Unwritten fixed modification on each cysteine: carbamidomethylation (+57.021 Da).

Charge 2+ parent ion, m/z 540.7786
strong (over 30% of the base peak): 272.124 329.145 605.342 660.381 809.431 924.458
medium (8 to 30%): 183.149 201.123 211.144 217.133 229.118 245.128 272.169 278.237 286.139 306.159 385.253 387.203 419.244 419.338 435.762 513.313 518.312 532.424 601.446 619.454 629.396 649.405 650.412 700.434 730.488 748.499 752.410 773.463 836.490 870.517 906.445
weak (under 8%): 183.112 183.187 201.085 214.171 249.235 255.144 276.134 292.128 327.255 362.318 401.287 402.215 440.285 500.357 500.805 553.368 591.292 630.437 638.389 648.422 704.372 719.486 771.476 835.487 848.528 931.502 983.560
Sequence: [Carbamyl]-LDGFSVLMR
Assignment confidence: 0.99
Molecular formula: C47H77N13O14S
Source protein: Hsp70-binding protein 1 (HSPBP1, Q9NZL4)
Protein positions: 229-237
Organism: Homo sapiens
Peak assignments:
m/z 605.342: y5
m/z 924.458: y8
m/z 809.431: y7
m/z 329.145: b3
m/z 272.124: b2
m/z 518.312: y4
m/z 752.410: y6
m/z 419.244: y3
m/z 306.159: y2
m/z 906.445: b8
m/z 402.215: y3-NH3
m/z 292.128: internal GFS

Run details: Sampled organism(s): Homo sapiens. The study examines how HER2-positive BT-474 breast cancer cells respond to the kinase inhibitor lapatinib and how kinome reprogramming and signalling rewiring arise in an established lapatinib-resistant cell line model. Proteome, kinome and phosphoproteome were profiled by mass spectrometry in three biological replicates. The peptides come from proteins digested with trypsin. Peptide fragmentation: HCD.